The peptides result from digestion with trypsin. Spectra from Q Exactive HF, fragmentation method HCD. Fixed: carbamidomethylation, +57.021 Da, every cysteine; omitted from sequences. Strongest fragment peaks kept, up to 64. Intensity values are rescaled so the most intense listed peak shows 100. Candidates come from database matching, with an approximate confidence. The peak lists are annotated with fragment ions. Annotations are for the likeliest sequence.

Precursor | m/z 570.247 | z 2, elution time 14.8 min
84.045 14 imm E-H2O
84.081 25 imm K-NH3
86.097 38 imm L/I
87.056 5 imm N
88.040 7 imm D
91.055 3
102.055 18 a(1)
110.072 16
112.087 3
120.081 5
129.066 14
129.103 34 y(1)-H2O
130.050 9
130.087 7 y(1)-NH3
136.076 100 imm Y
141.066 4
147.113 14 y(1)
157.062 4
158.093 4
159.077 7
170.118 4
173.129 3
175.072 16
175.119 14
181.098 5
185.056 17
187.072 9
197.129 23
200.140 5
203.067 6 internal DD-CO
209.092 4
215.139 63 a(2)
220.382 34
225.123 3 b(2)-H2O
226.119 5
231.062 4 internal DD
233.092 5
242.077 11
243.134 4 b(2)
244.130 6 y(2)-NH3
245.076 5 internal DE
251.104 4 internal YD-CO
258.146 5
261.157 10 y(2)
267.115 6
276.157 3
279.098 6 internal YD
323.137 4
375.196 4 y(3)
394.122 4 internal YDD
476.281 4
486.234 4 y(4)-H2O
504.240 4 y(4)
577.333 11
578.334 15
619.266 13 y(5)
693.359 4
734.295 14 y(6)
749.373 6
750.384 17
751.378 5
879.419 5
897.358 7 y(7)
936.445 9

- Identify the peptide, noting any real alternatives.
  EIYDDENNK
Match confidence: high, 99%

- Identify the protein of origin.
  acetate--CoA ligase (PF3D7_0627800, C6KTB4), residues 38 to 46.

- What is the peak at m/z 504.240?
  Identity of m/z 504.240: y(4) - the last 4 residues (ENNK), charge 1+.

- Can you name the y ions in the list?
  y1, y2, y3, y4, y5, y6 and y7.

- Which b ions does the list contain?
  b2.